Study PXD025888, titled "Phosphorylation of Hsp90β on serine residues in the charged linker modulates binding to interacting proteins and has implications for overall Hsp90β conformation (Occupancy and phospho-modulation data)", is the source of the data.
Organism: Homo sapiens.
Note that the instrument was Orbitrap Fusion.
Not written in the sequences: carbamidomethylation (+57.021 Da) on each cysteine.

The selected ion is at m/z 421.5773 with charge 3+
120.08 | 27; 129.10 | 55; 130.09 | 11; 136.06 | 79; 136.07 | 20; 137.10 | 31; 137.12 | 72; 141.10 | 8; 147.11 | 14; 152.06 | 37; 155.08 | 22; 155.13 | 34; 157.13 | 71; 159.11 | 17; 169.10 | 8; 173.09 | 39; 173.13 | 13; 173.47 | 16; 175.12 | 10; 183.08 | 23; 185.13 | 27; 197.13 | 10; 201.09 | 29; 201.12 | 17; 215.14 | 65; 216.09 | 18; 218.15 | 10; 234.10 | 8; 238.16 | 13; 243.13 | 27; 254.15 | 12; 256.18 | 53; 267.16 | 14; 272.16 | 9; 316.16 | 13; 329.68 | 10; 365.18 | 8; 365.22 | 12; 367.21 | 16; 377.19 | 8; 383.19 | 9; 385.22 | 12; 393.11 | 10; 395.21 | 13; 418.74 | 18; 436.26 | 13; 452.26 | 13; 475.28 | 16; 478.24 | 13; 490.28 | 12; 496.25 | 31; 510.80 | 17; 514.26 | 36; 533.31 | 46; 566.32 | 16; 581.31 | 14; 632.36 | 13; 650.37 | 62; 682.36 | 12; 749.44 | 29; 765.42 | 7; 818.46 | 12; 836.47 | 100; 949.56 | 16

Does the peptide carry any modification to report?
Yes, it is modified: a heavy SILAC label on K7 and a heavy SILAC label on K11.

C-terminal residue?
K = lysine.

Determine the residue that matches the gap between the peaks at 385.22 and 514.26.
The residue matching the gap of 129.04 is glutamate (E), residue mass 129.04.

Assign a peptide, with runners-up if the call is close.
LEALSVK(+8)EETK(+8) [very high]

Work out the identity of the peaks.
155.13 -> y1 | 256.18 -> y2 | 385.22 -> y3 | 514.26 -> y4 | 650.37 -> y5 | 836.47 -> y7 | 418.74 -> y7(2+) | 949.56 -> y8 | 475.28 -> y8(2+) | 510.80 -> y9(2+) | 243.13 -> b2 | 137.12 -> y1-H2O | 238.16 -> y2-H2O | 120.08 -> y2-NH3(2+) | 367.21 -> y3-H2O | 496.25 -> y4-H2O | 632.36 -> y5-H2O | 818.46 -> y7-H2O | 566.32 -> y10-H2O(2+) | 215.14 -> a2 | 157.13 -> internal-AL-CO | 173.09 -> internal-EA-CO | 173.13 -> internal-LS-CO | 183.08 -> internal-EA-H2O | 185.13 -> internal-AL | 201.09 -> internal-EA | 201.12 -> internal-LS | 254.15 -> internal-ALS-H2O | 272.16 -> internal-ALS | 377.19 -> internal-K(+8)EE-H2O | 395.21 -> internal-K(+8)EE | 452.26 -> internal-SVK(+8)E

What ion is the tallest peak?
m/z 836.47: y7, the last 7 residues (SVKEETK), charge 1+.